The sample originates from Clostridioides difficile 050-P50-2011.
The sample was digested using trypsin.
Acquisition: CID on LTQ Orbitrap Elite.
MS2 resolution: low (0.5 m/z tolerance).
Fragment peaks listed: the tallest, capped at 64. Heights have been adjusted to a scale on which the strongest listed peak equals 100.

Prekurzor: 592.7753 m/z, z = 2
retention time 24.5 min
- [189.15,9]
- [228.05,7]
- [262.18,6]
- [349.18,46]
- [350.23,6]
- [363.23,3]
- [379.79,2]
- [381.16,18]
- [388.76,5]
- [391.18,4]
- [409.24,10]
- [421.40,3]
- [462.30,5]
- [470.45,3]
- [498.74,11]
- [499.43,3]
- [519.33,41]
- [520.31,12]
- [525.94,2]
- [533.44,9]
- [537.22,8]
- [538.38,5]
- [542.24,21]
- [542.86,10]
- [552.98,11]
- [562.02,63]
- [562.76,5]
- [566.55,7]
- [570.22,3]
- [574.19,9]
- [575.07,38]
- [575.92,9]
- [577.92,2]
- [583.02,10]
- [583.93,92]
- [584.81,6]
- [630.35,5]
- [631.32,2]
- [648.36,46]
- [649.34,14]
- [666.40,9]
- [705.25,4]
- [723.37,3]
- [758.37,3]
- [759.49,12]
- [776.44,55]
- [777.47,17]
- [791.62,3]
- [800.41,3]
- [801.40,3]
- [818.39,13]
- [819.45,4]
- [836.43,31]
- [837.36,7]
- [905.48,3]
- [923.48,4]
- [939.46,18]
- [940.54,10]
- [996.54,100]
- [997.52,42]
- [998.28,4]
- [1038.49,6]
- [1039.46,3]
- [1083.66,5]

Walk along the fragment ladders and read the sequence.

Precursor (2+) at m/z 592.7753: neutral mass 1183.536 Da.

y ladder from the C-terminus, baseline water + proton = 19.018:
y2 262.18: +243.16 = a gap (could be D + K/Q, or E + N, or G + W, or R + S, in either order)
y3 349.18: +87.00 = S
y4 462.30: +113.12 = L/I
y5 519.33: +57.03 = G
y6 648.36: +129.03 = E
y7 776.44: +128.08 = K/Q
y8 939.46: +163.02 = Y
y9 996.54: +57.08 = G
y10 1083.66: +87.12 = S
Last y ion to whole peptide (MH+): 100.88 = T

From a start of one proton (1.007), the b ions read from the N-terminal end:
b2 189.15: +188.14 = a gap (could be G + M, or S + T, in either order)
b4 409.24: +220.09 = a gap (could be G + Y, in either order)
b5 537.22: +127.98 = K/Q
b6 666.40: +129.18 = E
b7 723.37: +56.97 = G
b8 836.43: +113.06 = L/I
b9 923.48: +87.05 = S
b10 1038.49: +115.01 = D
From the final b ion to the whole peptide (MH+ minus water): 128.04 = K/Q

Calculated mass 1183.536 Da; matched peptide TSGYQEGISDK. The ladders do not distinguish L from I or K from Q.

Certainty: 99%
Matched peaks: 996.54: y9+; 583.93: p-H2O++; 776.44: y7+; 648.36: y6+; 349.18: y3+; 997.52: y9+ isotope; 519.33: y5+; 836.43: b8+; 542.24: y10++; 939.46: y8+; 381.16: a4+; 777.47: y7+ isotope; 818.39: b8-H2O+; 520.31: y5+ isotope; 759.49: y7-NH3+; 498.74: y9++; 409.24: b4+; 940.54: y8+ isotope; 666.40: b6+; 189.15: b2+; 533.44: y10-H2O++; 537.22: b5+; 228.05: b3-H2O+; 837.36: b8+ isotope; 1038.49: b10+; 350.23: y3+ isotope; 262.18: y2+; 388.76: y7++; 1083.66: y10+; 462.30: y4+; 630.35: y6-H2O+; 391.18: b4-H2O+; 923.48: b9+; 705.25: b7-H2O+; 470.45: y8++; 758.37: y7-H2O+; 723.37: b7+; 1039.46: b10+ isotope; 905.48: b9-H2O+